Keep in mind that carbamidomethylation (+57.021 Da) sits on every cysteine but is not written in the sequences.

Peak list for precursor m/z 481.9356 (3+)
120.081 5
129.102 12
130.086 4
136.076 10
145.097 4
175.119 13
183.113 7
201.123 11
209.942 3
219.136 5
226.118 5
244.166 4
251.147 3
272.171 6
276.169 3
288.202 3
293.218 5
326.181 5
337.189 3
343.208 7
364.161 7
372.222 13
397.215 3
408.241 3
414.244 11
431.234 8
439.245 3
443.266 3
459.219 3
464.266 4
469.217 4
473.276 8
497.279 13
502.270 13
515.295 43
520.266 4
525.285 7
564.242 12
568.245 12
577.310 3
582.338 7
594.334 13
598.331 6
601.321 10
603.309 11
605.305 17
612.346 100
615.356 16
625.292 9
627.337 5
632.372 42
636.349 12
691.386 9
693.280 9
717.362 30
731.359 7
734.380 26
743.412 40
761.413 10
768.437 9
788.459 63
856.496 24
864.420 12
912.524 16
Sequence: FKELTAAAPTAPAR - 98%
Modified residues: none
Molecular formula: C65H106N18O19
Precursor mass error: -2.2 ppm
Explained intensity: 34%
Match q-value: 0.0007
Protein match: ATPase (CHLRE_14g619350v5, A0A2K3CXV0)
Species: Chlamydomonas reinhardtii
Fragment annotation:
120.081 5 imm. F
129.102 12 unassigned
130.086 4 unassigned
136.076 10 unassigned
145.097 4 unassigned
175.119 13 y(1)+
183.113 7 unassigned
201.123 11 unassigned
209.942 3 unassigned
219.136 5 unassigned
226.118 5 unassigned
244.166 4 unassigned
251.147 3 unassigned
272.171 6 unassigned
276.169 3 b(2)+
288.202 3 unassigned
293.218 5 unassigned
326.181 5 y(3)-NH3+
337.189 3 unassigned
343.208 7 y(3)+
364.161 7 unassigned
372.222 13 unassigned
397.215 3 y(4)-NH3+
408.241 3 unassigned
414.244 11 y(4)+
431.234 8 unassigned
439.245 3 unassigned
443.266 3 unassigned
459.219 3 unassigned
464.266 4 unassigned
469.217 4 unassigned
473.276 8 unassigned
497.279 13 y(5)-H2O+
502.270 13 unassigned
515.295 43 y(5)+
520.266 4 unassigned
525.285 7 unassigned
564.242 12 unassigned
568.245 12 unassigned
577.310 3 unassigned
582.338 7 unassigned
594.334 13 y(6)-H2O+
598.331 6 unassigned
601.321 10 unassigned
603.309 11 unassigned
605.305 17 unassigned
612.346 100 y(6)+
615.356 16 unassigned
625.292 9 unassigned
627.337 5 unassigned
632.372 42 unassigned
636.349 12 unassigned
691.386 9 unassigned
693.280 9 unassigned
717.362 30 unassigned
731.359 7 unassigned
734.380 26 unassigned
743.412 40 b(7)-H2O+
761.413 10 b(7)+
768.437 9 unassigned
788.459 63 unassigned
856.496 24 unassigned
864.420 12 unassigned
912.524 16 unassigned

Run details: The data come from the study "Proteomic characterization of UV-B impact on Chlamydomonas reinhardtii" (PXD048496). The sample originates from Chlamydomonas reinhardtii. Conditions of this sample: material: cells, membrane-enriched pellet; treatment: control (UV-B blocked); time: 16 h; medium: High Salt Medium. Proteolysis was carried out with trypsin. Instrument | Q Exactive HF.